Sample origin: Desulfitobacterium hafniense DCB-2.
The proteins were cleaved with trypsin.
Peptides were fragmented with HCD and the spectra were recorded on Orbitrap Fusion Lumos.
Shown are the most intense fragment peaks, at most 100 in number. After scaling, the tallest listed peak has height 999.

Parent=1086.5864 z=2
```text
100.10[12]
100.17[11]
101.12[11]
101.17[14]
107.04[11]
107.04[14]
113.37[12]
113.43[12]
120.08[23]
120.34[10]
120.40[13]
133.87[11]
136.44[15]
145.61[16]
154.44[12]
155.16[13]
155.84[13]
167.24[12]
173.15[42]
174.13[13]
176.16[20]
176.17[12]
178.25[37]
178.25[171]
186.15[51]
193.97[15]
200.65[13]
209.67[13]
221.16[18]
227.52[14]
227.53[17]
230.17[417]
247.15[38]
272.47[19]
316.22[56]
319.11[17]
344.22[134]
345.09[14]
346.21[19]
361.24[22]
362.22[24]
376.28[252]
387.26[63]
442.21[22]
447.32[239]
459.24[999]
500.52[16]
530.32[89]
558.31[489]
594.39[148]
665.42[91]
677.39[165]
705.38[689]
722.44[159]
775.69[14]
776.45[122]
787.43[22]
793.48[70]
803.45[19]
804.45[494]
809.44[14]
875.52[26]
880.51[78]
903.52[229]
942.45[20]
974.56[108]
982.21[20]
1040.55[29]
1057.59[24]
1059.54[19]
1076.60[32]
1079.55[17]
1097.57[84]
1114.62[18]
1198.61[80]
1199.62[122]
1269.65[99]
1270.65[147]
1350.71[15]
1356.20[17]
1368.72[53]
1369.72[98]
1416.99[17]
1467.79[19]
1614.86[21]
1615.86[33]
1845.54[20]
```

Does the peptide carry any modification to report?
Yes. Modification list: a TMT 6/10/11-plex tag on the N-terminus, carbamidomethylation on C10 and a TMT 6/10/11-plex tag on K17.

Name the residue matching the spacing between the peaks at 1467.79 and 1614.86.
The gap is 147.07, which matches phenylalanine (F), residue mass 147.07.

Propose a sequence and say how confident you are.
1. [TMT6plex]-NDVFVVATGC[Carbamidomethyl]SAGAFAK[TMT6plex]	0.99

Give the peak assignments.
imm. F at 120.08; cleaved tag at 230.17; internal VF at 247.15; a1 at 316.22; internal TGC[Carbamidomethyl] at 319.11; b1 at 344.22; internal VFV at 346.21; y1 at 376.28; b2-NH3 at 442.21; y2 at 447.32; b2 at 459.24; a3 at 530.32; b3 at 558.31; y3 at 594.39; y4 at 665.42; a4 at 677.39; b4 at 705.38; y5 at 722.44; y6-NH3 at 776.45; b5-NH3 at 787.43; y6 at 793.48; b5 at 804.45; a6 at 875.52; y7 at 880.51; b6 at 903.52; b7 at 974.56; y8 at 1040.55; b8-H2O at 1057.59; y9-H2O at 1079.55; y9 at 1097.57; b9-H2O at 1114.62; y10 at 1198.61; y11 at 1269.65; y11 isotope at 1270.65; y12-H2O at 1350.71; y12 at 1368.72; y13 at 1467.79; y14 at 1614.86; y14 isotope at 1615.86

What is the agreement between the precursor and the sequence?
The calculated m/z equals 1086.5798; accordingly, the error equals +6.1 ppm.